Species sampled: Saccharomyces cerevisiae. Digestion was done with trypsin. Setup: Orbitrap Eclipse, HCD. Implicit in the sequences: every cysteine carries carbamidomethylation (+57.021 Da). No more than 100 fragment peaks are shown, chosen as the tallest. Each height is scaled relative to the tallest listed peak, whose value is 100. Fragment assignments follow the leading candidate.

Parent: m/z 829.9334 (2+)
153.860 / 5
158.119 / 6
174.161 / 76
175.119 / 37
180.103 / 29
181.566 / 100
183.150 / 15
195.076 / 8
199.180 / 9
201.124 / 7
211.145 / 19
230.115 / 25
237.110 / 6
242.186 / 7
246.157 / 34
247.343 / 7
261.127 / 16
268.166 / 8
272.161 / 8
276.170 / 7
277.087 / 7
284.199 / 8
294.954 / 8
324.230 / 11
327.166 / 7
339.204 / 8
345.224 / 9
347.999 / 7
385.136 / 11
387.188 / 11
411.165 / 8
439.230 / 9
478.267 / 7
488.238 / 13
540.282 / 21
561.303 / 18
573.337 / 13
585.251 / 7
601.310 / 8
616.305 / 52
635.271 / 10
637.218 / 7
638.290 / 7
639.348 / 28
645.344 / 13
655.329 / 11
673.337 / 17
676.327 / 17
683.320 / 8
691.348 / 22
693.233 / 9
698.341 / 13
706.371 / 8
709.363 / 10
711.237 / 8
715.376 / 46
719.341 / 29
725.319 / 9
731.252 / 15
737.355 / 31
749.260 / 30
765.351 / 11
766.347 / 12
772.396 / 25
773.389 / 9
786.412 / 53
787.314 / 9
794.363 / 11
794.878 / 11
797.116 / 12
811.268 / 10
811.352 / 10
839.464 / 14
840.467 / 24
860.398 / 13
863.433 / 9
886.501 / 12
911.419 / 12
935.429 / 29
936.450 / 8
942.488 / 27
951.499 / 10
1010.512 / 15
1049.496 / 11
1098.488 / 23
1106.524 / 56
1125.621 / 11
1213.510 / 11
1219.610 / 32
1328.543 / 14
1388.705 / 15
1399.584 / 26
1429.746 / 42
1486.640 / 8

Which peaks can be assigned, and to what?
y1	175.119
y2	246.157
y6	616.305
y7	715.376
y8	772.396
y10	1049.496
y11	1106.524
y12	1219.610
y14	1429.746
b2	230.115
b3	327.166
y7-17	698.341
y14-18^2	706.371
internal-LIG	284.199
internal-PLI	324.230
internal-QPL	339.204

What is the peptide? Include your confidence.
TQPLIGNYGVPSGEAR, 0.99

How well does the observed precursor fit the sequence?
Calculated m/z: 829.9285; error: +5.9 ppm.

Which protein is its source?
Carbamoyl phosphate synthase arginine-specific small chain (CPA1, P07258), residues 59 to 74.